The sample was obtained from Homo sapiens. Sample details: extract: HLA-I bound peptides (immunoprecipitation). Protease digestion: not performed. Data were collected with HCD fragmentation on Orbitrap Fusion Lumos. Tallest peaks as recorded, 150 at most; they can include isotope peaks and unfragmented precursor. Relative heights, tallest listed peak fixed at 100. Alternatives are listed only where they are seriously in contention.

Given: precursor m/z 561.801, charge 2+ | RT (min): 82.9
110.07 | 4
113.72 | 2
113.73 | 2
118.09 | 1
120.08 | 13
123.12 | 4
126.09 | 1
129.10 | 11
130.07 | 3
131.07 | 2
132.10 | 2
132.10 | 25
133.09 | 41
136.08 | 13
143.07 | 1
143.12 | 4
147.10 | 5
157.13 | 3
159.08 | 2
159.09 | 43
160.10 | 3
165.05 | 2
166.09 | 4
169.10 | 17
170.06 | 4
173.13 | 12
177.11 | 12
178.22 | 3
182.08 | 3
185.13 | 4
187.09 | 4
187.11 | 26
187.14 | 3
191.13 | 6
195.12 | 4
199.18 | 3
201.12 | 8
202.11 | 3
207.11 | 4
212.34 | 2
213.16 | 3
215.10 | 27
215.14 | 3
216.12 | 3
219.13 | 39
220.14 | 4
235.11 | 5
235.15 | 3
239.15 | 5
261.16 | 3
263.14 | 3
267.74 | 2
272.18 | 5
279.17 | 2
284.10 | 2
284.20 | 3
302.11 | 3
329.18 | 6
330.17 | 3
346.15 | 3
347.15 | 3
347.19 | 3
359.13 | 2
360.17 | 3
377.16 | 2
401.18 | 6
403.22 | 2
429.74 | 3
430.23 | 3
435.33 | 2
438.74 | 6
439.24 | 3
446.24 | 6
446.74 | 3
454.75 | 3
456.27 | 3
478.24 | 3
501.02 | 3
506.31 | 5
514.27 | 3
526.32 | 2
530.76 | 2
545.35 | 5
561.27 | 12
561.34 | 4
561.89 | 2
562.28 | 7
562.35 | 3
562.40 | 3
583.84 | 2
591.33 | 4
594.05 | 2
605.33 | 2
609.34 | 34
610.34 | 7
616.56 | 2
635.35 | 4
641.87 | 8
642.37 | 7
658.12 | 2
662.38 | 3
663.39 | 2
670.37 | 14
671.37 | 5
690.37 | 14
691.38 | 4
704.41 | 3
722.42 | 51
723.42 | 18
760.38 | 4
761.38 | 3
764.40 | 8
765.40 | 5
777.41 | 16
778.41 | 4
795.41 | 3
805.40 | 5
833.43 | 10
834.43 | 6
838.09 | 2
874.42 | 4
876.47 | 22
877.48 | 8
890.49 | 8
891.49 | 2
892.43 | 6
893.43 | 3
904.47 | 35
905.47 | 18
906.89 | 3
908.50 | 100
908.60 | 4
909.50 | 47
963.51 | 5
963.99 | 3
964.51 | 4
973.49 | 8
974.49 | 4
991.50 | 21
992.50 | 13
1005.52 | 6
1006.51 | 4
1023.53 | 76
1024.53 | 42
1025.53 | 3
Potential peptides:
- VDWLRYASL, almost certain, 99%
Chemical formula: C53H79N13O14 | Share of listed intensity explained: 65% | Bond coverage: 8 of 8 | Taxon: Homo sapiens | Residues whose order the peaks leave open: none
Annotated peaks: 908.50 y7, 1023.53 y8, 722.42 y6, 909.50 y7 isotope, 159.09 immonium W, 1024.53 y8 isotope, 219.13 y2, 904.47 b7, 609.34 y5, 215.10 b2, 187.11 a2, 132.10 y1, 876.47 a7, 991.50 b8, 723.42 y6 isotope, 905.47 b7 isotope, 670.37 b5, 136.08 immonium Y, 992.50 b8 isotope, 833.43 b6, 973.49 b8-H2O, 890.49 y7-H2O, 201.12 y2-H2O, 877.48 a7 isotope, 610.34 y5 isotope, 642.37 a5, 834.43 b6 isotope, 401.18 b3, 1005.52 y8-H2O, 446.24 y7-NH3(2+), 963.51 a8, 235.11 internal-YA, 671.37 b5 isotope, 974.49 b8-H2O isotope, 220.14 y2 isotope, 591.33 y5-H2O, 964.51 a8 isotope, 207.11 internal-YA-CO, 1006.51 y8-H2O isotope, 456.27 internal-WLR, 1025.53 y8 2nd isotope, 446.74 y7-NH3(2+) isotope, 160.10 immonium W isotope, 454.75 y7(2+), 478.24 internal-RYAS, 704.41 y6-H2O, 302.11 internal-DW, 514.27 b4, 891.49 y7-H2O isotope, 159.08 internal-AS